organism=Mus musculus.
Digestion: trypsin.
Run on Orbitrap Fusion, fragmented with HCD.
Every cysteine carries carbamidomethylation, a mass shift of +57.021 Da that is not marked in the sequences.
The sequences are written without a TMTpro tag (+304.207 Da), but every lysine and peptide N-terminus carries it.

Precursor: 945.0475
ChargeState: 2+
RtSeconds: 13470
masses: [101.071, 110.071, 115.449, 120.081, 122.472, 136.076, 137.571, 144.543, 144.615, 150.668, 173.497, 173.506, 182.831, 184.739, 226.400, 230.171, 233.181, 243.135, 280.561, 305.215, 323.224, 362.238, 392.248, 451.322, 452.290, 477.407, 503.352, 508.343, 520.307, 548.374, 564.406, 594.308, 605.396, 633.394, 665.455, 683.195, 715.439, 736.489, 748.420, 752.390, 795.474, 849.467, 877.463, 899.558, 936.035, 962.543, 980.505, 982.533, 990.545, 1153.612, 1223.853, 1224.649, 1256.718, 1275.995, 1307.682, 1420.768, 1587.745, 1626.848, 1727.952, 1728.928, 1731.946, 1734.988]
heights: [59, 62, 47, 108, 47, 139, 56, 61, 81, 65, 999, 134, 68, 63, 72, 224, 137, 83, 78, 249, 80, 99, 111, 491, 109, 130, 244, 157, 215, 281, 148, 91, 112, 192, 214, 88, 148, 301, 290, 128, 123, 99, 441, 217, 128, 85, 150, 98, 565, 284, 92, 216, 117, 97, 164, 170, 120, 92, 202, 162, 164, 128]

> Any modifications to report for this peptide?
None.

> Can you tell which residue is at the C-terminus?
Lysine [K].

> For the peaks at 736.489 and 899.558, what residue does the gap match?
Here the gap is 163.069, a match for tyrosine (Y) with its residue mass of 163.063.

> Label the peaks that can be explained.
- y1, 451.322
- y2, 564.406
- y3, 665.455
- y4, 736.489
- y5, 899.558
- y8, 1256.718
- b1, 392.248
- b2, 520.307
- b3, 633.394
- b4, 748.420
- b5, 877.463
- b6, 990.545
- b7, 1153.612
- b8, 1224.649
- b9-H2O, 1307.682
- b10-H2O, 1420.768
- a3, 605.396
- a5, 849.467
- internal EL, 243.135
- Imm-Q, 101.071
- Imm-Y, 136.076
- whole tag, 305.215

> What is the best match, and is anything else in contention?
SQIDELYATIK
Chance of being right: 0.99